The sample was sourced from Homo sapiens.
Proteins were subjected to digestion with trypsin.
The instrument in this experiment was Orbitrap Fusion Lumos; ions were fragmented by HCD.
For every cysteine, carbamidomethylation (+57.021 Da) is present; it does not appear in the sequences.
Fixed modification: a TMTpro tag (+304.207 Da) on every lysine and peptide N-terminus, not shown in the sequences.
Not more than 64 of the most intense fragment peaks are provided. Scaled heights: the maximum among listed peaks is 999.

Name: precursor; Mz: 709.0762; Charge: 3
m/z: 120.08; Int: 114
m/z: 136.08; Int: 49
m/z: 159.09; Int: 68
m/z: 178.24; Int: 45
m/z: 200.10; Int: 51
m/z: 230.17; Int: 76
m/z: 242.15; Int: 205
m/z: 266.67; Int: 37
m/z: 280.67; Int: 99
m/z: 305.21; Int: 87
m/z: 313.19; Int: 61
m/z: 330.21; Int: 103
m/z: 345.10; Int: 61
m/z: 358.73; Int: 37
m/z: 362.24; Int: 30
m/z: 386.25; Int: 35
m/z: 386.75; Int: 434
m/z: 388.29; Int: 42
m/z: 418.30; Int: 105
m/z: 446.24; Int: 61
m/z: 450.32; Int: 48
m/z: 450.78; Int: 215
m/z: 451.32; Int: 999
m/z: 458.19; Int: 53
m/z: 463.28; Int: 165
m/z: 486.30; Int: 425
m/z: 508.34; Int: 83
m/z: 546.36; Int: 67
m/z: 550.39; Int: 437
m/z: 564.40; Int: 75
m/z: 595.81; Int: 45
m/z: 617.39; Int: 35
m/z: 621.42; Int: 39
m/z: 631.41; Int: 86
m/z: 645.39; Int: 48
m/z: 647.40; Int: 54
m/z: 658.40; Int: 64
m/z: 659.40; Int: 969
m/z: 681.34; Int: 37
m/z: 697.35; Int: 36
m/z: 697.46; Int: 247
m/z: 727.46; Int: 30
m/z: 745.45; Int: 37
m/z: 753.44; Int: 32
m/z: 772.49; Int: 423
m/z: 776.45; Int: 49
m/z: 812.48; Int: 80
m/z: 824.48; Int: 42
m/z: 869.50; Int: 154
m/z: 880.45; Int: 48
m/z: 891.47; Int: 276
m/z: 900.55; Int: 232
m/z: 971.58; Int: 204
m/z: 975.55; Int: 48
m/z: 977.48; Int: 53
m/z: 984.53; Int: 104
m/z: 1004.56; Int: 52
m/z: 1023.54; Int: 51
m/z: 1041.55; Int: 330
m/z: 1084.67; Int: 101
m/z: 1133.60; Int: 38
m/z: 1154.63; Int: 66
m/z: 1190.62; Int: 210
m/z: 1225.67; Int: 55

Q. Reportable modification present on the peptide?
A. No, none to report.

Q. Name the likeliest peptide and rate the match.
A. GTPVLQALGDGDFVK
Estimated probability: 99%

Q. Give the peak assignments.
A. 451.32: y1; 659.40: b4; 550.39: y2; 772.49: b5; 1041.55: y7; 697.46: y3; 900.55: b6; 242.15: int(LQ); 971.58: b7; 463.28: b2; 869.50: y5; 120.08: imm. F; 984.53: y6; 1084.67: b8; 305.21: intact tag; 631.41: a4; 812.48: y4; 1154.63: y8; 345.10: int(GDGD); 313.19: int(LQA); 1225.67: y9; 1023.54: y7-H2O; 200.10: int(QA); 362.24: b1

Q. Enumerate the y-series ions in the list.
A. y1, y2, y3, y4, y5, y6, y7, y8 and y9.

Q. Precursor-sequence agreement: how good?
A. The m/z calculates to 709.0765, so the error is -0.4 ppm.